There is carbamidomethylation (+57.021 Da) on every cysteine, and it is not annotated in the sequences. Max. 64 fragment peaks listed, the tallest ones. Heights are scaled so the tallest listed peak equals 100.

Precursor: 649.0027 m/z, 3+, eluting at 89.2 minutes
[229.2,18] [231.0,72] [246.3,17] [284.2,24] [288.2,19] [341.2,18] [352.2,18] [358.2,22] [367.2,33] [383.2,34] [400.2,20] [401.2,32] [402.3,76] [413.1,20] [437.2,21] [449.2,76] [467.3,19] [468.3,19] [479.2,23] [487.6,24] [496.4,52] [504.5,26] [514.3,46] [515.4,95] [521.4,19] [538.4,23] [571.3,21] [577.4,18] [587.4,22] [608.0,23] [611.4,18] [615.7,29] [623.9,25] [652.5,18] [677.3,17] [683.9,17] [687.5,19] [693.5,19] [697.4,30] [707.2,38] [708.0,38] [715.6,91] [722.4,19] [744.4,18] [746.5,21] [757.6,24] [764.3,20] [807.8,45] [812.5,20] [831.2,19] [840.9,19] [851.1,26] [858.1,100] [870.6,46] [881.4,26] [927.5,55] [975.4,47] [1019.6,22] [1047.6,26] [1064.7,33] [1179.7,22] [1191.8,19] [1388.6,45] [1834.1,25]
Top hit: TETSLPHDHPDSLIGVAR
ID confidence: near certain, 99%
Modifications: none
Calculated mass: 1943.9701 Da
Precursor mass error: +8.3 ppm
Share of listed intensity explained: 45%
Residues the ladder does not order: T1-E2, L5-H7, P10-D11, S12-L13, G15-V16, A17-R18
Peak identities: y2-NH3+ (229.2), b2+ (231.0), y2+ (246.3), y7++ (358.2), b4-H2O+ (401.2), y4+ (402.3), b5-H2O+ (514.3), y5+ (515.4), y6-NH3+ or b6-H2O+ (611.4), y17+++ or b11++ (615.7), y13++ or b13-H2O++ (707.2), y7+ (715.6), y14++ (764.3), y15++ (807.8), y8-H2O+ (812.5), y16++ (858.1), b8+ (881.4), y9+ (927.5), y10-NH3+ (1047.6), y10+ (1064.7), y11+ (1179.7)

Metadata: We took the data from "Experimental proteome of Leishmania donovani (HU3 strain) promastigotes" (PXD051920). The sample derives from Leishmania donovani. Deep proteome profiling of Leishmania donovani HU3 promastigotes used for proteogenomic re-annotation of the genome, including new protein-coding genes, N-terminal extensions and post-translational modifications. A single cultured sample was digested by different procedures (S-Trap or in-gel, trypsin or chymotrypsin) and analysed by LC-MS/MS; there are no experimental groups. Enzyme used for proteolysis: trypsin. What were the spectra measured on? LTQ Orbitrap Velos. Fragment tolerance: 0.5 m/z.